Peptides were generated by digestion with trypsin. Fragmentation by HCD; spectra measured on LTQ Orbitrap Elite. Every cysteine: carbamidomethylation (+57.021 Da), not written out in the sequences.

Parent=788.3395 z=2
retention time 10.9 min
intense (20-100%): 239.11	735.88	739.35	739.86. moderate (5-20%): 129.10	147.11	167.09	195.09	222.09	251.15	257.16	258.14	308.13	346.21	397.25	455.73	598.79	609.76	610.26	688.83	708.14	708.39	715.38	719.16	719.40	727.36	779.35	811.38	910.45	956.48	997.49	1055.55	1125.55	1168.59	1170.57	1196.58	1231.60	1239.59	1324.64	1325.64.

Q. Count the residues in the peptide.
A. 13 residues in total.

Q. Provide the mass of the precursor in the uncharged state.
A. 1574.664 Da [(m/z − 1.00728) × 2].

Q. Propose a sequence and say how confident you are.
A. THS(ph)DVSSEQQHLK [high, 99%]

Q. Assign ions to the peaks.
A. y1-H2O = 129.10 | y1 = 147.11 | b2 = 239.11 | b3-H3PO4 = 308.13 | y3 = 397.25 | b11-H3PO4(2+) = 609.76 | y12-H3PO4(2+) = 688.83 | parent-H3PO4(2+) = 739.35 | parent-H3PO4(2+) M+1 = 739.86 | y8 = 956.48 | y9 = 1055.55 | y10 = 1170.57 | y11-H3PO4 = 1239.59

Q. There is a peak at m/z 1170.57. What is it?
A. Peak m/z 1170.57 -> y10: the last 10 residues (DVSSEQQHLK), charge 1+.

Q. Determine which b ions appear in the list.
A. b2.

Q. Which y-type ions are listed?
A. y1, y3, y8, y9 and y10.